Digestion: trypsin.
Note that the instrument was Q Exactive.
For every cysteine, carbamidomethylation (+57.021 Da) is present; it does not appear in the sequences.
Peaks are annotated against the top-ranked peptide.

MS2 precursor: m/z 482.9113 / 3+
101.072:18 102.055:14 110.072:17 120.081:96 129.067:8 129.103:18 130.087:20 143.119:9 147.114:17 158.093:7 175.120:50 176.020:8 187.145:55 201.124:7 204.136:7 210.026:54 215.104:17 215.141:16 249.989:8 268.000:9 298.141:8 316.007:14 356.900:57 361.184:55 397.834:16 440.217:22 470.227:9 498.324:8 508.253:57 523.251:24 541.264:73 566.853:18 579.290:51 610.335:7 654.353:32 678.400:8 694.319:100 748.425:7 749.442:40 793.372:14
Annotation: 175.120 = y1; 361.184 = y3; 508.253 = y4; 579.290 = y5; 694.319 = y6; 470.227 = b5; 541.264 = b6; 654.353 = b7; 158.093 = y1-NH3; 523.251 = b6-H2O; 215.104 = VD internal; 298.141 = PAE internal; 440.217 = PAEAA internal; 102.055 = Imm-E; 120.081 = Imm-F
What it could be:
- TPAEAAIVDAFGER	moderate, 70%
- TPAEAALVDAFGER	very weak, 25%
Leucine and isoleucine cannot be told apart here.
Observed mass: 1445.712 Da